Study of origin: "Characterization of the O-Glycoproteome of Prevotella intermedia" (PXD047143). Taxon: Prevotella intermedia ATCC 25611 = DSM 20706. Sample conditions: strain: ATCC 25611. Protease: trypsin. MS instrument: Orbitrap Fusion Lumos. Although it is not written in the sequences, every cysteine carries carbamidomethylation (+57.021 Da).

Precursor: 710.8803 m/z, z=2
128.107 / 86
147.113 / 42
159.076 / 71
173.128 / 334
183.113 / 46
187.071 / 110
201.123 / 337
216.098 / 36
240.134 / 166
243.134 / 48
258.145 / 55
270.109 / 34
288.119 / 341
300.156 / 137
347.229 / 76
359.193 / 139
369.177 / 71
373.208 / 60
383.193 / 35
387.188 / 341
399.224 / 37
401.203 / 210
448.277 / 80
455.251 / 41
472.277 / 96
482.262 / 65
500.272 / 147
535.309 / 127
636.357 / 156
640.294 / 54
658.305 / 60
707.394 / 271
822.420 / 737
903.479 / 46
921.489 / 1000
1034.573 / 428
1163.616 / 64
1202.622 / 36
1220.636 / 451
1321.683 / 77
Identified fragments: 147.113 (y1), 347.229 (y3), 448.277 (y4), 535.309 (y5), 636.357 (y6), 707.394 (y7), 822.420 (y8), 921.489 (y9), 1034.573 (y10), 1163.616 (y11), 1220.636 (y12), 1321.683 (y13), 201.123 (b2), 258.145 (b3), 387.188 (b4), 500.272 (b5), 903.479 (y9-H2O), 1202.622 (y12-H2O), 183.113 (b2-H2O), 240.134 (b3-H2O), 369.177 (b4-H2O), 482.262 (b5-H2O), 173.128 (a2), 359.193 (a4), 472.277 (a5), 159.076 (internal TG), 187.071 (internal GE), 243.134 (internal EI), 270.109 (internal TGE-H2O), 288.119 (internal TGE), 300.156 (internal GEI), 399.224 (internal GEIV), 401.203 (internal TGEI)
Best hit: VTGEIVDATSTTVK
Match probability: 0.99
Modifications: none
Precursor error: +0.3 ppm
Intensity explained: 94%
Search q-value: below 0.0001
Order not fixed by the main ion series: T12-V13